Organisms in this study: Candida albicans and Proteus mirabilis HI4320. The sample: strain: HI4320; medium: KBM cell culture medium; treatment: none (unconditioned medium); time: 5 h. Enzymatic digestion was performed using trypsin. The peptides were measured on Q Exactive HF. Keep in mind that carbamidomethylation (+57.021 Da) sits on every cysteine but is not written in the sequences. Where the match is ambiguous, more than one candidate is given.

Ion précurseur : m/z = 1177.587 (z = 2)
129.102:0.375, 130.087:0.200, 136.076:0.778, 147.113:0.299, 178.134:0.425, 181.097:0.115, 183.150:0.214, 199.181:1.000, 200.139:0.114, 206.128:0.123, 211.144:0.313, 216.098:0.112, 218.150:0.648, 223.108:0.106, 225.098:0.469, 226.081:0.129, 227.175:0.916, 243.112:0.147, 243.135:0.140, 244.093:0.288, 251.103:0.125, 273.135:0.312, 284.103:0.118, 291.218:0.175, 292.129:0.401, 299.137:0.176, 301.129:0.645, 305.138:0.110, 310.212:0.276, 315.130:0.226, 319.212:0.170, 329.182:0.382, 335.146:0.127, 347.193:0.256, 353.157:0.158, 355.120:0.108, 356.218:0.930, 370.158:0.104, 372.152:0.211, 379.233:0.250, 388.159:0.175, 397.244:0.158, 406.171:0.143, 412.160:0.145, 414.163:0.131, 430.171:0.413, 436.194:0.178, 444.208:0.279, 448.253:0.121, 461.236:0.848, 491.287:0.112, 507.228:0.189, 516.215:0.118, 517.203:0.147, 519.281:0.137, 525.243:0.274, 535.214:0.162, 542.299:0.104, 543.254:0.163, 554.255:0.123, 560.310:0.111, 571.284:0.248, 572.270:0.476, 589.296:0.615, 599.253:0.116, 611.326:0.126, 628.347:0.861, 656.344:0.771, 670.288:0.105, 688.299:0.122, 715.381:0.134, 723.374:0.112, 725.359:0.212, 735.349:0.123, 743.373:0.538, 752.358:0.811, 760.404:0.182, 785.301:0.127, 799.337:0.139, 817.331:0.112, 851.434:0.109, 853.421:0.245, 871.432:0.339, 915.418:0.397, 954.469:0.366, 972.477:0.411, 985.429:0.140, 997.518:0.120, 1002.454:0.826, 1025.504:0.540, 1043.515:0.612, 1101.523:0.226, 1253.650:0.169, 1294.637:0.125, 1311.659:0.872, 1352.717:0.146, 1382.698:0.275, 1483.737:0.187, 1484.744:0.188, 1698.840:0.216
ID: LIEYHSQTAPLVSYYQNEAK
How sure: 0.99
Mods: none; Theoretical neutral mass: 2353.1590 Da; Backbone bonds with an ion: 17 of 19; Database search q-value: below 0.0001; Precursor neutral mass: 2353.159 Da
Fragment annotation: 129.10 is y(1)-H2O, 130.09 is y(1)-NH3, 136.08 is imm. Y, 147.11 is y(1), 183.15 is PL-CO internal, 199.18 is a(2), 200.14 is y(2)-H2O, 211.14 is PL internal, 216.10 is SQ internal, 218.15 is y(2), 223.11 is SY-CO internal, 225.10 is HS internal, 226.08 is NE-H2O internal, 227.18 is b(2), 243.14 is IE internal, 244.09 is NE internal, 251.10 is SY internal, 273.14 is YH-CO internal, 292.13 is YQ internal, 301.13 is YH internal, 310.21 is PLV internal, 315.13 is NEA internal, 329.18 is y(3)-H2O, 335.15 is HSQ-H2O internal, 347.19 is y(3), 353.16 is HSQ internal, 356.22 is b(3), 372.15 is QNE internal, 388.16 is YHS internal, 397.24 is PLVS internal, 406.17 is YQN internal, 412.16 is EYH-H2O internal, 414.16 is SYY internal, 430.17 is EYH internal, 444.21 is y(4)-NH3, 461.24 is y(4), 491.29 is a(4), 517.20 is EYHS internal, 519.28 is b(4), 535.21 is YQNE internal, 543.25 is IEYH internal, 560.31 is PLVSY internal, 571.28 is y(5)-H2O, 572.27 is y(5)-NH3, 589.30 is y(5), 628.35 is a(5), 656.34 is b(5), 715.38 is a(6), 723.37 is PLVSYY internal, 725.36 is b(6)-H2O, 743.37 is b(6), 752.36 is y(6), 853.42 is b(7)-H2O, 871.43 is b(7), 915.42 is y(7), 954.47 is b(8)-H2O, 972.48 is b(8), 985.43 is y(8)-NH3, 1002.45 is y(8), 1025.50 is b(9)-H2O, 1043.52 is b(9), 1101.52 is y(9), 1253.65 is b(11), 1294.64 is y(11)-NH3, 1311.66 is y(11), 1352.72 is b(12), 1382.70 is y(12), 1483.74 is y(13), 1484.74 is y(13) M+1, 1698.84 is y(15)